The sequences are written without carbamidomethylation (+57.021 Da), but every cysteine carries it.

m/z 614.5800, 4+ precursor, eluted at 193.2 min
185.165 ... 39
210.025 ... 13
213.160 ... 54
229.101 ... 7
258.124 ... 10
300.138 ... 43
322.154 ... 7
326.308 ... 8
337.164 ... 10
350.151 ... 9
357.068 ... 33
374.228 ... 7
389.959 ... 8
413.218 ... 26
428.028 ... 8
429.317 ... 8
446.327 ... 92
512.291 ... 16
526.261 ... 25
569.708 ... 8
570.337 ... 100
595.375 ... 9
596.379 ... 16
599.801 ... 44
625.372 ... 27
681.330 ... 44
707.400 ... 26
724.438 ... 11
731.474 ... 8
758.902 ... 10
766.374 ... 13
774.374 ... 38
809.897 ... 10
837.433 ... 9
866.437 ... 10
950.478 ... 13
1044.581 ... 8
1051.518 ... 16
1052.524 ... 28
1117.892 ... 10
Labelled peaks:
185.165  a2
213.160  b2
229.101  internal PM
258.124  internal AW
300.138  internal PMA
322.154  internal WY-CO
350.151  internal WY
413.218  internal PMAL
526.261  y9(2+)
570.337  y5
599.801  y10(2+)
681.330  y11(2+)
707.400  y6
724.438  b7
774.374  y12(2+)
809.897  y13(2+)
866.437  y14(2+)
950.478  y8
1051.518  y9
Likeliest peptide: VLVPMALLAWYFTNEHPNALR
Estimated probability: 0.99
Molecular formula: C116H175N29O28S
Calculated monoisotopic mass: 2454.2882 Da
Share of listed intensity explained: 60%
Backbone bonds with an ion: 10 of 20
Source protein: NADH dehydrogenase [ubiquinone] 1 beta subcomplex subunit 8, mitochondrial (ndub-8, Q9XWJ5)
Residues: 159-179
Protein's organism: Caenorhabditis elegans
Observed mass: 2454.291 Da
Order not fixed by the main ion series: V1-L2, V3-L7, N14-E15, P17-R21

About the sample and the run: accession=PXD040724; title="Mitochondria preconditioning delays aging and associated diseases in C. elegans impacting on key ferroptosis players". The sample derives from Caenorhabditis elegans. Sample conditions: material: whole worms; extract: tryptic digest of worm lysate. Proteins were subjected to digestion with trypsin. Tandem mass spectra were obtained on Q Exactive.